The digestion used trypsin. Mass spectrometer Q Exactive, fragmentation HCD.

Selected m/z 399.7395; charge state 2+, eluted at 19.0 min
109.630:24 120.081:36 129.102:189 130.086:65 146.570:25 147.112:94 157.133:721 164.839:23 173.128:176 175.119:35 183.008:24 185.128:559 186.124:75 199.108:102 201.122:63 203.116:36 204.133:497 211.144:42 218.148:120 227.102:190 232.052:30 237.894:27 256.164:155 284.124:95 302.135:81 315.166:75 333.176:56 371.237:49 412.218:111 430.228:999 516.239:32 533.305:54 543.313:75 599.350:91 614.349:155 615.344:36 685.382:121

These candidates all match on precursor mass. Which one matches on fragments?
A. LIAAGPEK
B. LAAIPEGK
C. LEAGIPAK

Choice B, LAAIPEGK.

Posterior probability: 99%
Peak assignments:
- y1-18, 129.102
- y1-17, 130.086
- y1, 147.112
- a2, 157.133
- b2, 185.128
- y2-18, 186.124
- int. PE-28, 199.108
- y2, 204.133
- int. IP, 211.144
- int. PE, 227.102
- b3, 256.164
- int. PEG, 284.124
- y3-18, 315.166
- y3, 333.176
- y4-18, 412.218
- y4, 430.228
- y5, 543.313
- y6, 614.349
- y7, 685.382